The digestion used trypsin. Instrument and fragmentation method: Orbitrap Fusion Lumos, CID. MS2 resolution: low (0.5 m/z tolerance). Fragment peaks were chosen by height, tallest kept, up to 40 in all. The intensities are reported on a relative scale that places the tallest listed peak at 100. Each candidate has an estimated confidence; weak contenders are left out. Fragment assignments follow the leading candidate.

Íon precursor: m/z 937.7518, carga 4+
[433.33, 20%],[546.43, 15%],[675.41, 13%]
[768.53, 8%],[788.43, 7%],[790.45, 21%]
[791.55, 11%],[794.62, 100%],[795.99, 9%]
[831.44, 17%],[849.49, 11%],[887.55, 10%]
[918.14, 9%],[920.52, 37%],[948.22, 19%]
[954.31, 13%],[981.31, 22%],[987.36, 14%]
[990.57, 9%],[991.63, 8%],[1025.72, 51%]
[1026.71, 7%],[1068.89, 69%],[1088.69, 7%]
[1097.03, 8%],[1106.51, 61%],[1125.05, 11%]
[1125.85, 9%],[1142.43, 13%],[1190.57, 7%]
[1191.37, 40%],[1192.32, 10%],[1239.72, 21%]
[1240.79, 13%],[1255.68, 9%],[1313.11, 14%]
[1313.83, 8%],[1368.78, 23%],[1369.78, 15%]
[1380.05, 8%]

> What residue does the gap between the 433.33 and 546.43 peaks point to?
Spacing 113.10 -> leucine or isoleucine (L/I), residue mass 113.08.

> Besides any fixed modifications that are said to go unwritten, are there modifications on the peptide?
Yes. On the peptide: a TMT 6/10/11-plex tag on the N-terminus and a TMT 6/10/11-plex tag on K31.

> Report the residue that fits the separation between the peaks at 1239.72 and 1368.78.
Observed 129.06, residue mass 129.04, matched to glutamate (E).

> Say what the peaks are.
433.33  y2 +GK(+229.16)
546.43  y3 +L
675.41  y4 +E
790.45  y5 +D
990.57  y7 +TV
1142.43  y19(2+)
1190.57  y20(2+) +P
1313.11  y22(2+) +DE
768.53  b6
1025.72  b8 +QE
1239.72  b10 +VD
1368.78  b11 +E
849.49  b21(3+)
887.55  b23(3+) +GG
1380.05  b24(2+) +V
920.52  b24(3+)
791.55  y5 13C
1026.71  b8 13C
1240.79  b10 13C
1369.78  b11 13C

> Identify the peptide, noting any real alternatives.
(+229.16)-AGPLSLQEVDEPPQHALRVDYGGVTVDELGK(+229.16)
Est. probability: 0.99

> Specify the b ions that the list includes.
b6, b8, b10, b11, b21, b23 and b24.